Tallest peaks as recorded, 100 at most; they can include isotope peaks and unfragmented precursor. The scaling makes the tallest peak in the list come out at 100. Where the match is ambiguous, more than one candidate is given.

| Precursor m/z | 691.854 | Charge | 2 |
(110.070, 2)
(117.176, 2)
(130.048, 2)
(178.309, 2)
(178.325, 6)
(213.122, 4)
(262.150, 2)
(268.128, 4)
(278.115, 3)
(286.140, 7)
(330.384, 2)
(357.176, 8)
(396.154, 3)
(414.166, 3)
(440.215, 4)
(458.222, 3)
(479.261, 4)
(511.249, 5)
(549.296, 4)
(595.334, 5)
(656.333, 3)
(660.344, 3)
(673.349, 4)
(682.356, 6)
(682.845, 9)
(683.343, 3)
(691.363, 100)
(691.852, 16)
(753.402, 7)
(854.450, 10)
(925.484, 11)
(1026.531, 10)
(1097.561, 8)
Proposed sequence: [Acetyl]-ATAATATASPVHSR
ID confidence: 0.99
Matched intensity: 46% | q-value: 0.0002
Ion assignments:
  110.070 immonium H
  262.150 y2
  268.128 b3-H2O
  286.140 b3
  357.176 b4
  440.215 b5-H2O
  458.222 b5
  511.249 b6-H2O
  549.296 y11^2
  595.334 y5
  682.356 y6
  682.845 precursor-H2O^2
  683.343 precursor-H2O^2 isotope
  691.852 precursor^2
  753.402 y7
  854.450 y8
  925.484 y9
  1026.531 y10
  1097.561 y11

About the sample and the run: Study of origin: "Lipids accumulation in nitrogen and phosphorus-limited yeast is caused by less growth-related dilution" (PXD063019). Species listed for the study: Yarrowia lipolytica and Rhodotorula toruloides. Experimental condition: strain: IFO0880; material: cells; method: label-free data-dependent acquisition, Orbitrap Fusion Lumos. enzyme=trypsin. Spectra were acquired by HCD fragmentation.